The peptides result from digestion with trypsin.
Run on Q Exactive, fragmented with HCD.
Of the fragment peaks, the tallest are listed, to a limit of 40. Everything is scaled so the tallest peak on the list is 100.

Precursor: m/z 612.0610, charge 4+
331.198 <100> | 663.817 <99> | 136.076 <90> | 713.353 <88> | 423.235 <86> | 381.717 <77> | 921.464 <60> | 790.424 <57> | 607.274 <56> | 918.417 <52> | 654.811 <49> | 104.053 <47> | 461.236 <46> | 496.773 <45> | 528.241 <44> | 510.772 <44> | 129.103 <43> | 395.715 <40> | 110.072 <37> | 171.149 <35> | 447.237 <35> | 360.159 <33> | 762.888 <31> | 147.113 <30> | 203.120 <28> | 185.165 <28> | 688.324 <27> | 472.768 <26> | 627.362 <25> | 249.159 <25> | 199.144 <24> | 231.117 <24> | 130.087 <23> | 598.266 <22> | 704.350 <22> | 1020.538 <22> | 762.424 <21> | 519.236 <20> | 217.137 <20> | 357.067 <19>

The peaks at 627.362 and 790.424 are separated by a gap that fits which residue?
With a residue mass of 163.063, tyrosine (Y) matches the gap of 163.062.

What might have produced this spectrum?
SKRPSAYMVVLGTHTEGGNEPSK
ID confidence: near certain
Other possibilities: none

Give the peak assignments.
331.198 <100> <y3> | 663.817 <99> <y13^2+> | 136.076 <90> <immonium Y> | 713.353 <88> <y14^2+> | 423.235 <86> <n/a> | 381.717 <77> <n/a> | 921.464 <60> <b8> | 790.424 <57> <b7> | 607.274 <56> <y12^2+> | 918.417 <52> <y9> | 654.811 <49> <y13-H2O^2+> | 104.053 <47> <immonium M> | 461.236 <46> <b8^2+> | 496.773 <45> <n/a> | 528.241 <44> <y10^2+> | 510.772 <44> <b9^2+> | 129.103 <43> <y1-H2O> | 395.715 <40> <b7^2+> | 110.072 <37> <immonium H> | 171.149 <35> <internal VV-CO> | 447.237 <35> <n/a> | 360.159 <33> <n/a> | 762.888 <31> <y15^2+> | 147.113 <30> <y1> | 203.120 <28> <internal MV-CO> | 185.165 <28> <n/a> | 688.324 <27> <y7> | 472.768 <26> <n/a> | 627.362 <25> <b6> | 249.159 <25> <n/a> | 199.144 <24> <internal VV> | 231.117 <24> <internal MV> | 130.087 <23> <y1-NH3> | 598.266 <22> <y12-H2O^2+> | 704.350 <22> <y14-H2O^2+> | 1020.538 <22> <b9> | 762.424 <21> <a7> | 519.236 <20> <y10-H2O^2+> | 217.137 <20> <n/a> | 357.067 <19> <n/a>

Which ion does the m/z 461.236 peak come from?
The ion observed at m/z 461.236 is b8^2+. It represents the first 8 residues (SKRPSAYM), charge 2+.